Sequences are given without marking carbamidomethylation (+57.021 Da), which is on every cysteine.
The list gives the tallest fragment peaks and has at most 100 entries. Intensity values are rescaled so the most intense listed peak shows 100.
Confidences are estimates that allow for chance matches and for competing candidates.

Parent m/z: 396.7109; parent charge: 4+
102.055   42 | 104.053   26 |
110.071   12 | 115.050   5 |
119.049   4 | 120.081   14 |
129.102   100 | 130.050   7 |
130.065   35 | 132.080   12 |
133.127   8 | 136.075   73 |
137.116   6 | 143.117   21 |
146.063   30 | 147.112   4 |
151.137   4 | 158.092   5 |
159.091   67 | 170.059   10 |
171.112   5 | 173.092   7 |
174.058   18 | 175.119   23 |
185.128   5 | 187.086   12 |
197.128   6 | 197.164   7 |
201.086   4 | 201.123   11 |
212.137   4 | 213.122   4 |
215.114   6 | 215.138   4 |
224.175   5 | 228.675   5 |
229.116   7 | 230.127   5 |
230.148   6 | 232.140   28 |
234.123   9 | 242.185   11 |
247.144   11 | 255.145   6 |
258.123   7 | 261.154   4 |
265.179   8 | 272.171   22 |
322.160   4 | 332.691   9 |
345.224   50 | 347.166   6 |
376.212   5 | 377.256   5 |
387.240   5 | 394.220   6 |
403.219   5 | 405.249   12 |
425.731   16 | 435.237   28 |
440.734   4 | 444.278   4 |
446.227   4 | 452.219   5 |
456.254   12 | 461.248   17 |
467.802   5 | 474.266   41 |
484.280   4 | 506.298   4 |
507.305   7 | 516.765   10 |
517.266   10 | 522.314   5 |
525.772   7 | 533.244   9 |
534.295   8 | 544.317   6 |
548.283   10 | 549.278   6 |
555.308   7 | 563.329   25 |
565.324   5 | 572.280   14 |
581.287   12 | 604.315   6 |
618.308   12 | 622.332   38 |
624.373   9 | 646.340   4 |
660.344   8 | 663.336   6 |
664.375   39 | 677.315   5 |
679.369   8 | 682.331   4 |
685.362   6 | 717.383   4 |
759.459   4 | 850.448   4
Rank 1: KIYEEAWTKYPR
Posterior probability: 99%
PTMs: none
Calculated monoisotopic mass: 1582.8144 Da
Error: +0.1 ppm
Share of listed intensity explained: 37%
Bond coverage: 10 of 11
Protein match: N-alpha-acetyltransferase 15, NatA auxiliary subunit (NAA15, Q9BXJ9)
Organism: Homo sapiens
Neutral mass: 1582.814 Da
Order not shown by the fragments: K1-I2
Peak annotations: 175.12 y1, 272.17 y2, 435.24 y3, 563.33 y4, 664.38 y5, 332.69 y5++, 850.45 y6, 425.73 y6++, 461.25 y7++, 525.77 y8++, 242.19 b2, 405.25 b3, 534.30 b4, 663.34 b5, 158.09 y1-NH3, 255.15 y2-NH3, 516.77 y8-H2O++, 581.29 y9-H2O++, 224.18 b2-H2O, 387.24 b3-H2O, 517.27 b4-NH3, 452.22 b7-NH3++, 377.26 a3, 506.30 a4, 102.06 Imm-E, 136.08 Imm-Y, 159.09 Imm-W

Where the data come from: Sampled organism(s): Homo sapiens. Tandem mass spectra were obtained by HCD.